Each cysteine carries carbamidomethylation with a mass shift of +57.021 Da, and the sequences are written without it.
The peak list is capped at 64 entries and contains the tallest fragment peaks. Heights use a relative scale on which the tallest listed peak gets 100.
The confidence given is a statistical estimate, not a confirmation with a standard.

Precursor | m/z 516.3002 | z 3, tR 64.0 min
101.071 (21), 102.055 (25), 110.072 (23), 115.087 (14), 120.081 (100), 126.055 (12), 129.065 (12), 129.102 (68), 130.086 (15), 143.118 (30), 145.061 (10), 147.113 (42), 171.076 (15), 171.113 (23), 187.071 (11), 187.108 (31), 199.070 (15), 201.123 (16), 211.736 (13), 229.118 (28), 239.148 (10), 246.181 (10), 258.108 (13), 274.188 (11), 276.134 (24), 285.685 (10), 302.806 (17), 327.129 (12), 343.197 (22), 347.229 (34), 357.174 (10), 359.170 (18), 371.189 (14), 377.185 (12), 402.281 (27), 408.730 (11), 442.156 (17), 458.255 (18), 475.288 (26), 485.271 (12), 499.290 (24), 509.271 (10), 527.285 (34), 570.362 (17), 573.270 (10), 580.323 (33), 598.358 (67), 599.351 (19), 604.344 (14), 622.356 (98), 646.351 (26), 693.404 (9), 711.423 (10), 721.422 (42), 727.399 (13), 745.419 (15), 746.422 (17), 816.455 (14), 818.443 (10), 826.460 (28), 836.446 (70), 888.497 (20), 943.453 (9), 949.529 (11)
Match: VKAEGILDVFQTVK
Posterior probability: 99%
Modified residues: none; Molecular formula: C71H119N17O21; Error: +1.4 ppm; Intensity explained: 60%; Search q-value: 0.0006
Fragment annotation:
101.071 21 Q immonium
102.055 25 E immonium
110.072 23 none
115.087 14 none
120.081 100 F immonium
126.055 12 none
129.065 12 none
129.102 68 y1-H2O
130.086 15 y1-NH3
143.118 30 int GI-CO
145.061 10 none
147.113 42 y1
171.076 15 none
171.113 23 int GI
187.071 11 int EG
187.108 31 none
199.070 15 none
201.123 16 int TV
211.736 13 none
229.118 28 int LD
239.148 10 none
246.181 10 y2
258.108 13 int AEG
274.188 11 none
276.134 24 int FQ
285.685 10 none
302.806 17 none
327.129 12 none
343.197 22 none
347.229 34 y3
357.174 10 none
359.170 18 none
371.189 14 int AEGI
377.185 12 none
402.281 27 none
408.730 11 none
442.156 17 none
458.255 18 y4-NH3
475.288 26 y4
485.271 12 b5
499.290 24 none
509.271 10 none
527.285 34 none
570.362 17 a6
573.270 10 none
580.323 33 none
598.358 67 b6
599.351 19 none
604.344 14 y5-H2O
622.356 98 y5
646.351 26 none
693.404 9 none
711.423 10 none
721.422 42 y6
727.399 13 none
745.419 15 none
746.422 17 none
816.455 14 none
818.443 10 y7-H2O
826.460 28 b8
836.446 70 y7
888.497 20 none
943.453 9 none
949.529 11 y8

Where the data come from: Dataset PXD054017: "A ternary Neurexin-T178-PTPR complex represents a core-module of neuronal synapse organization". Species in the dataset: Mus musculus and Rattus norvegicus. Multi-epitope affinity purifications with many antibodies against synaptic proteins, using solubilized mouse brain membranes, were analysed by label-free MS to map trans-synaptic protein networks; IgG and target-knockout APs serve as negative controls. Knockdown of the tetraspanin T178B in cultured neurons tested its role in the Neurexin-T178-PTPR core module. Cleavage enzyme: trypsin.